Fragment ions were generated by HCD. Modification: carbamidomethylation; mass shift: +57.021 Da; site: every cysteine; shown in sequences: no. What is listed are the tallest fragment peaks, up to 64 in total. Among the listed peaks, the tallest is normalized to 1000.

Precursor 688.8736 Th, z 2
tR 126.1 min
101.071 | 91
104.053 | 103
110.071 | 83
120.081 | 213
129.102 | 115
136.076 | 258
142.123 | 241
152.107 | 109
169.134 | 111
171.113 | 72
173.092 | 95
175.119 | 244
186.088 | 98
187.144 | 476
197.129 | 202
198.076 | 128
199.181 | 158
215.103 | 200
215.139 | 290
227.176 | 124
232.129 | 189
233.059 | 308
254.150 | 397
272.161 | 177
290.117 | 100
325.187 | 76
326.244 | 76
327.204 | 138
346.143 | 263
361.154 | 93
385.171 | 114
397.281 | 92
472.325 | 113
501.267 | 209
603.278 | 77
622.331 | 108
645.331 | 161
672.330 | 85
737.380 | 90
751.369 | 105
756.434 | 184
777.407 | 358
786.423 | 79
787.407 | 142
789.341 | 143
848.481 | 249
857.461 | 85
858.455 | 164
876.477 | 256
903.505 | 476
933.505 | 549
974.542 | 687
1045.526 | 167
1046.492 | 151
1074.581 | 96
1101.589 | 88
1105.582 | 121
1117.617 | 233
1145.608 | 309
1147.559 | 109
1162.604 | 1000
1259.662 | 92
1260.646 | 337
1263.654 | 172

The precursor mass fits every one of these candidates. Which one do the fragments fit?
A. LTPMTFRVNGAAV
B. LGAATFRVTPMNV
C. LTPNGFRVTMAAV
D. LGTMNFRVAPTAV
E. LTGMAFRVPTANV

Final answer: E, LTGMAFRVPTANV.

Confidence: confident
Marked peaks: [(104.053, "immonium M"), (120.081, "immonium F"), (173.092, "internal TA"), (186.088, "internal AN"), (187.144, "a2"), (197.129, "b2-H2O"), (215.103, "y2-NH3"), (215.139, "b2"), (232.129, "y2"), (254.150, "b3-H2O"), (272.161, "b3"), (290.117, "internal TGM"), (361.154, "internal TGMA"), (501.267, "y5"), (756.434, "y7"), (777.407, "b7"), (848.481, "a8"), (876.477, "b8"), (903.505, "y8"), (974.542, "y9"), (1074.581, "b10"), (1105.582, "y10"), (1117.617, "a11"), (1145.608, "b11"), (1162.604, "y11"), (1259.662, "b12"), (1263.654, "y12")]